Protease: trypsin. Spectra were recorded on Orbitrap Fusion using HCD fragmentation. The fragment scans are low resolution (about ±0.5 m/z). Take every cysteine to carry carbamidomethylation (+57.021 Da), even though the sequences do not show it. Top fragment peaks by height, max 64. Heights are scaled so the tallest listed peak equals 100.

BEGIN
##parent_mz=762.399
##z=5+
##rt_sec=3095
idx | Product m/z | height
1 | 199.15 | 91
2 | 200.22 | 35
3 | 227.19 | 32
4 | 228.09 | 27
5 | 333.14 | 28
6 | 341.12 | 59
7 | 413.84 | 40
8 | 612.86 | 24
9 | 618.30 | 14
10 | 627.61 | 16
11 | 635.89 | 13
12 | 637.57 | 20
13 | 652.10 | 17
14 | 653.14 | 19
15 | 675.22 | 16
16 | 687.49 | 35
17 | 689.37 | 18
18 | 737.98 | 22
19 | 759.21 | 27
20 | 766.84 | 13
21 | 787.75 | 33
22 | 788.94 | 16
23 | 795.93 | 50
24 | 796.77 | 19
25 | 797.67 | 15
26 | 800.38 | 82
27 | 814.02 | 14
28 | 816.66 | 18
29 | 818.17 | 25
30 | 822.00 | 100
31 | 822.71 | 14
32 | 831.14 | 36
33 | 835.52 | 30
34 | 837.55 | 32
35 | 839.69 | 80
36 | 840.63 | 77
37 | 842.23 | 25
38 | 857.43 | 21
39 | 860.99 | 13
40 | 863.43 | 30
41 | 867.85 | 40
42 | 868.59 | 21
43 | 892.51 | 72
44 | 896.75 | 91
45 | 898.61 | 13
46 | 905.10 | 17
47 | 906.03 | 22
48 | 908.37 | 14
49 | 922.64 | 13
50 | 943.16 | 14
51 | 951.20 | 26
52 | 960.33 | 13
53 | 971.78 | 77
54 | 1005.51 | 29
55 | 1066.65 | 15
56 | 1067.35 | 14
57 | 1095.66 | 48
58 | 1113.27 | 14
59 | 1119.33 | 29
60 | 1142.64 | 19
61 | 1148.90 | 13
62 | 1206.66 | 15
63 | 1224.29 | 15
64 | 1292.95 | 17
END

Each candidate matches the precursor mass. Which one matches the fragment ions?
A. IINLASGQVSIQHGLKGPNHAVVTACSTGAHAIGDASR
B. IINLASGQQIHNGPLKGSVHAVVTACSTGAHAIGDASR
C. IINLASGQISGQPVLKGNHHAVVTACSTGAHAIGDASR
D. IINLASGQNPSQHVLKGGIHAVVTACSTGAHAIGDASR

A

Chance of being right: 99%
Fragment ions: 199.15 (a2) | 227.19 (b2) | 333.14 (y3) | 341.12 (b3) | 413.84 (y8^2) | 618.30 (y6) | 687.49 (y14^2) | 689.37 (y7) | 737.98 (y15^2) | 816.66 (y25^3) | 896.75 (b9) | 905.10 (y27^3) | 971.78 (y29^3) | 1142.64 (y12) | 1206.66 (b12-H2O) | 1224.29 (y25^2) | 1292.95 (y26^2)